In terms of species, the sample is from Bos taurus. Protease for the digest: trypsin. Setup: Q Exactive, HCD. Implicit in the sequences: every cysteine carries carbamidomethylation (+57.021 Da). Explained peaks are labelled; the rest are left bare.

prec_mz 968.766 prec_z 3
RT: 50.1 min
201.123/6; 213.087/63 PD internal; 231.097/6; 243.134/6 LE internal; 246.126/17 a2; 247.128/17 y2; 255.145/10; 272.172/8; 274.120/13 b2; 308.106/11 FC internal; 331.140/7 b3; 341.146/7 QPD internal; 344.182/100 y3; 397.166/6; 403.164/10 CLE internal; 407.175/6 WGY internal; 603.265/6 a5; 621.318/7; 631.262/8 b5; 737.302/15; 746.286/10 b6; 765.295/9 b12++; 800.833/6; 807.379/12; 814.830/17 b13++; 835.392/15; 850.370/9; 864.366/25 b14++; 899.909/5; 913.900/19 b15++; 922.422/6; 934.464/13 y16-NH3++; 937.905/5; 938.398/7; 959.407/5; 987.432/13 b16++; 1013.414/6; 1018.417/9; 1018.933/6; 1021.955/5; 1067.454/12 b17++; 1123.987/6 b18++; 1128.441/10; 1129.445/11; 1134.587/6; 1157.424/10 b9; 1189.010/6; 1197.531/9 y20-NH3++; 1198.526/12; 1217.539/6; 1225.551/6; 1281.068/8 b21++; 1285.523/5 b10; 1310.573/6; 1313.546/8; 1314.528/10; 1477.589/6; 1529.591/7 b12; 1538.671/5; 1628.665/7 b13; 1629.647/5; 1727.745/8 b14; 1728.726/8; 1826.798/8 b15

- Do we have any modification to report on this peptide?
  No, nothing to report.

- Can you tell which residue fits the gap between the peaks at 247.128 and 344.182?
  The gap is 97.054, which matches proline (P), residue mass 97.053.

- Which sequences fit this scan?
  SWGYHDCNHKEDVVVFCLEGQPDI
Match probability: 99%

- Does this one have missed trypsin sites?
  It contains 1, located after K10.

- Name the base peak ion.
  The signal at m/z 344.182 corresponds to y3, namely the last 3 residues (PDI), charge 1+.

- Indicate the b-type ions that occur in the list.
  b2, b3, b5, b6, b9, b10, b12, b13, b14, b15, b16, b17, b18 and b21.

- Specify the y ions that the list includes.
  y2 and y3.